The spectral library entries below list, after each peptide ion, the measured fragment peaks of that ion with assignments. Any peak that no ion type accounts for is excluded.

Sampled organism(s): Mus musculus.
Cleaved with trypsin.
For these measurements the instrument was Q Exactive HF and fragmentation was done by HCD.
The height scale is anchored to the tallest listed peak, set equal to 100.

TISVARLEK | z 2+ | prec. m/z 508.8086
(102.056, 6%) <imm(E)>
(112.087, 6%) <imm(R-NH3)>
(129.102, 21%) <y1-H2O>
(130.087, 10%) <y1-NH3>
(147.113, 22%) <y1>
(187.144, 100%) <a2>
(215.139, 18%) <b2>
(258.146, 6%) <y2-H2O>
(401.745, 8%) <y7 2+>
(616.376, 6%) <y5>
(715.450, 7%) <y6>
(785.449, 6%) <y7-NH3>
(802.478, 90%) <y7>
Chance of being right: 0.95

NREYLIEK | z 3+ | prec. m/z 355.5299
(102.055, 22%) <imm(E)>
(129.102, 91%) <y1-H2O>
(130.086, 75%) <y1-NH3>
(136.075, 48%) <imm(Y)>
(147.113, 100%) <y1>
(258.144, 51%) <y2-H2O>
(271.152, 12%) <b2>
(276.156, 31%) <y2>
(389.239, 25%) <y3>
(400.193, 32%) <b3>
(485.297, 11%) <y4-NH3>
(563.255, 39%) <b4>
Chance of being right: 0.99

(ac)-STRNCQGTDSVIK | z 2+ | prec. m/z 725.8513
(129.102, 60%) <y1-H2O>
(130.087, 40%) <y1-NH3>
(147.113, 76%) <y1>
(242.186, 12%) <y2-H2O>
(260.197, 75%) <y2>
(387.197, 8%) <b3>
(445.690, 7%) <b8 2+>
(446.297, 34%) <y4>
(537.718, 23%) <b10-H2O 2+>
(546.718, 27%) <b10 2+>
(604.261, 6%) <b5>
(716.850, 32%) <precursor-H2O 2+>
(717.338, 28%) <precursor-NH3 2+>
(732.312, 23%) <b6>
(789.333, 9%) <b7>
(1005.402, 69%) <b9>
(1074.421, 28%) <b10-H2O>
(1092.439, 61%) <b10>
(1191.503, 100%) <b11>
(1276.599, 27%) <a12>
(1304.596, 52%) <b12>
Chance of being right: 0.99